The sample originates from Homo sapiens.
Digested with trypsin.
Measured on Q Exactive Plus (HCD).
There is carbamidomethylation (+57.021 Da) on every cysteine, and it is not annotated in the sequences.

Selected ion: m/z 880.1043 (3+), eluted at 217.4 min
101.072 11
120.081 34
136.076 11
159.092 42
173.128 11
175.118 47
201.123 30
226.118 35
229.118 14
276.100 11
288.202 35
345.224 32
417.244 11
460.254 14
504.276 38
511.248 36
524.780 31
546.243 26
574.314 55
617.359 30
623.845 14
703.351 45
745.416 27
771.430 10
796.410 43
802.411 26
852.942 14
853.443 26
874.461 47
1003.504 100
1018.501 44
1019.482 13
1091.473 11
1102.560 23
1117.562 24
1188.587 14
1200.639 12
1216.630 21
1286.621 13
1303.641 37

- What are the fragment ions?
  - 175.118: y1
- 288.202: y2
- 417.244: y3
- 504.276: y4
- 617.359: y5
- 745.416: y6
- 874.461: y7
- 1003.504: y8
- 1102.560: y9
- 1303.641: y11
- 1286.621: y11-NH3
- 1091.473: b10-H2O
- 173.128: int SL-CO
- 201.123: int SL
- 229.118: int VE
- 276.100: int QM[+15.9949]
- 101.072: Q immonium
- 120.081: F immonium

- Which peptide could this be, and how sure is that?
  FGTELAQM[+15.9949]QSLISNVEEQLSEIR - 99%